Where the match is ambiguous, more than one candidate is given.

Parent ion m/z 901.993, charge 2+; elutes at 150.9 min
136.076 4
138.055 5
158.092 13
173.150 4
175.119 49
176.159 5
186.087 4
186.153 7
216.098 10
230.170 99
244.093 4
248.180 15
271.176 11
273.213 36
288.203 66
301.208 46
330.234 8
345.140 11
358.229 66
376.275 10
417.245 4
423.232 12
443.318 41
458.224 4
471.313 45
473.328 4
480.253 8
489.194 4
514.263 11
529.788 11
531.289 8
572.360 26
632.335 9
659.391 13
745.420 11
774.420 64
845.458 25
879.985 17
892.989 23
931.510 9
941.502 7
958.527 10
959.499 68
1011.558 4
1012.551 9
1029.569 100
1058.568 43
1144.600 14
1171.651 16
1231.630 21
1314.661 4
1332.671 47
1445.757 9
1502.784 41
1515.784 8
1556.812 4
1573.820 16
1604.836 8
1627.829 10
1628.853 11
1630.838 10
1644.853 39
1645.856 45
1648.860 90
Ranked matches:
#1 (tmt)-AGITSDANVLTNELR (0.99)
Monoisotopic mass: 1801.9737 Da
Bond coverage: 14 of 14
Protein: Proteasome subunit alpha type-4 (PSMA4, P25789)
Protein positions: 77-91
Precursor neutral mass: 1801.971 Da
Termini: one end was not made by the enzyme
Interpreted peaks:
m/z 1029.57: y9
m/z 230.17: tag ion
m/z 959.50: b8
m/z 288.20: y2
m/z 358.23: b2
m/z 774.42: b6
m/z 175.12: y1
m/z 1332.67: y12
m/z 301.21: b1
m/z 471.31: b3
m/z 1058.57: b9
m/z 443.32: a3
m/z 1502.78: y14
m/z 273.21: a1
m/z 572.36: b4
m/z 845.46: b7
m/z 892.99: parent-H2O++
m/z 1231.63: y11
m/z 1171.65: b10
m/z 1144.60: y10
m/z 659.39: b5
m/z 158.09: y1-NH3
m/z 745.42: y6
m/z 271.18: y2-NH3
m/z 514.26: y4-NH3
m/z 345.14: TNE internal
m/z 958.53: y8
m/z 216.10: TN internal
m/z 1445.76: y13
m/z 931.51: a8
m/z 632.34: y5
m/z 1012.55: y9-NH3
m/z 1515.78: b13
m/z 531.29: y4
m/z 330.23: a2
m/z 1011.56: y9-H2O
m/z 417.25: y3
m/z 244.09: NE internal
m/z 186.09: AN internal
m/z 458.22: LTNE internal
m/z 1314.66: y12-H2O

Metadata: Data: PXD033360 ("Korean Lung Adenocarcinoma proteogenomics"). Taxonomy: Homo sapiens. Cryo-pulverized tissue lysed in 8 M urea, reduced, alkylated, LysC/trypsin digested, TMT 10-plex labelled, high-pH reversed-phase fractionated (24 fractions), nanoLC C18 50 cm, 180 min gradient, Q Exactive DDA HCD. Recorded for this sample: material: lung tissue; clinical group: never-smoker lung adenocarcinoma without EGFR or ALK alteration; extract: tryptic peptides, high-pH reversed-phase fraction, global proteome; fraction: 9. The proteins underwent trypsin digestion. Data were collected with HCD fragmentation on Q Exactive.